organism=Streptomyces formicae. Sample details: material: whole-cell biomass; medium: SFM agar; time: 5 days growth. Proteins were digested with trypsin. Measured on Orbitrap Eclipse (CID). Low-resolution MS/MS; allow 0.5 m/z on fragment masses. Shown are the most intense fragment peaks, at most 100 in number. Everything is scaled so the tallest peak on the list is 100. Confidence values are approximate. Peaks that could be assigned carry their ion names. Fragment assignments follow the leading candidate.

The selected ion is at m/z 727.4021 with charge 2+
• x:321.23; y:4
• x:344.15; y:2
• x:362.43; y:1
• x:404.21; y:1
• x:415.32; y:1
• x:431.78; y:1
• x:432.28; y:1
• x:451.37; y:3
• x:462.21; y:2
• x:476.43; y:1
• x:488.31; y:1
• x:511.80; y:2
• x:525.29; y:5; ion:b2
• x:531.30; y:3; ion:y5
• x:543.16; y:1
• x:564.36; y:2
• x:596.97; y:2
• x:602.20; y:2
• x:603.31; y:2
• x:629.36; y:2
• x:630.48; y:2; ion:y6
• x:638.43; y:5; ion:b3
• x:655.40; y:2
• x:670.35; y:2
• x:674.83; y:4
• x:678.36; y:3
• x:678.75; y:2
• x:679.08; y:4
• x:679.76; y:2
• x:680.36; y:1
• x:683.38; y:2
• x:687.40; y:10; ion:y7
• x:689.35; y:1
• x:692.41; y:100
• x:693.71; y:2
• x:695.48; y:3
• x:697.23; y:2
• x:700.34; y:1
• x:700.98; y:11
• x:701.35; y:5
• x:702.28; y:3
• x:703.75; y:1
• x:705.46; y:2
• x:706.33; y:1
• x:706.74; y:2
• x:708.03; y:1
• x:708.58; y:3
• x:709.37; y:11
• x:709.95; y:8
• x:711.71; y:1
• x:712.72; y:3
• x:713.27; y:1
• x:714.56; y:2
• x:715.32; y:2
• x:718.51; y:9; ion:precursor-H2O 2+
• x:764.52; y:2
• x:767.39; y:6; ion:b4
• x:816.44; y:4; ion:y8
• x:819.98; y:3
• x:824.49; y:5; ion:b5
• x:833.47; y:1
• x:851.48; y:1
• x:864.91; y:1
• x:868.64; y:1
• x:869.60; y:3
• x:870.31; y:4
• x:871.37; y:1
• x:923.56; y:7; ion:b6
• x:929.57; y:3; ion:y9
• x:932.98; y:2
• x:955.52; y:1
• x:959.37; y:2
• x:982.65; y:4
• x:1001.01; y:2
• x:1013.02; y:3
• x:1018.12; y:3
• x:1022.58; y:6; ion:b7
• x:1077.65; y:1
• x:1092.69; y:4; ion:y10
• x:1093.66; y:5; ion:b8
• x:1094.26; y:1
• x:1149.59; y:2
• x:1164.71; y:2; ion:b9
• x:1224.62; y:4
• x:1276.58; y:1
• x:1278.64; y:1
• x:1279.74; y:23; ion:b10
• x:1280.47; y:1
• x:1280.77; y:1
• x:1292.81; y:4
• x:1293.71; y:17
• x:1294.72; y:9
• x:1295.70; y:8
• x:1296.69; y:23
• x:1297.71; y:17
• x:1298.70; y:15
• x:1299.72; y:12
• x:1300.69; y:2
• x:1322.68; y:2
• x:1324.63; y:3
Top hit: (+304.21)-GYLEGVVAADR [almost certain]
Calculated mass: 1452.7897 Da | Precursor mass error: -0.1 ppm | Explained intensity: 21% | Bonds covered: 10 of 10 | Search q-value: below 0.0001 | Order not shown by the fragments: none